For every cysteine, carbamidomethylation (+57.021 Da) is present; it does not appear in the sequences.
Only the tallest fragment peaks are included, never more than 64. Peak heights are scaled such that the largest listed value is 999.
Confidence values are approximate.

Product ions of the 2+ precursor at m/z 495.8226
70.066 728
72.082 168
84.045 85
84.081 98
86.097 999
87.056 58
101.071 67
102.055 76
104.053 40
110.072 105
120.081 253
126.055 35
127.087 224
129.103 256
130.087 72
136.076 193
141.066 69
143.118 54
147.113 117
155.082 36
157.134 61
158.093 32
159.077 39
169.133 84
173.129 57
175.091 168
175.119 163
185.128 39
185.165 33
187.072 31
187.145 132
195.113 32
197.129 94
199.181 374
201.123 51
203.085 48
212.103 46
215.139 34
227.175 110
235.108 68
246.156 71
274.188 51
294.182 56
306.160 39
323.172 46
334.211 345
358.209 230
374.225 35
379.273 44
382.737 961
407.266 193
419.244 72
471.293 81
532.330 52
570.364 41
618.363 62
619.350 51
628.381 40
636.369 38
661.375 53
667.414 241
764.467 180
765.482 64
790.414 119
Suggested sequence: LLPPVLPNK
Conf.: 0.99
Chemical formula: C48H83N11O11 | Bonds covered: 6 of 8 | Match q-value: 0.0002 | Protein: Fumarylacetoacetate hydrolase family protein (OGH68_26255, A0ABY6IFZ2) | Residues: 51-59 | Organism: Streptomyces peucetius | Order taken from the database: P7-N8
Peak identities:
70.066,immonium P
72.082,immonium V
84.081,immonium K-NH3
86.097,immonium L/I
87.056,immonium N
129.103,y1-H2O+
130.087,y1-NH3+
147.113,y1+
169.133,int(PV-CO)
195.113,int(PP)
197.129,int(PV)
199.181,a2+
212.103,int(PN)
227.175,b2+
294.182,int(PPV)
334.211,y6++
358.209,y3+
374.225,y7-NH3++
382.737,y7++
407.266,int(LPPV)
471.293,y4+
570.364,y5+
618.363,int(PPVLPN)
667.414,y6+
764.467,y7+

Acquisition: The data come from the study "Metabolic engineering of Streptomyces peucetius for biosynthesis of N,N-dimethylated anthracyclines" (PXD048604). Sample origin: Streptomyces peucetius subsp. caesius. The protease used was trypsin. Instrument used: Q Exactive HF. Fragmentation used: HCD.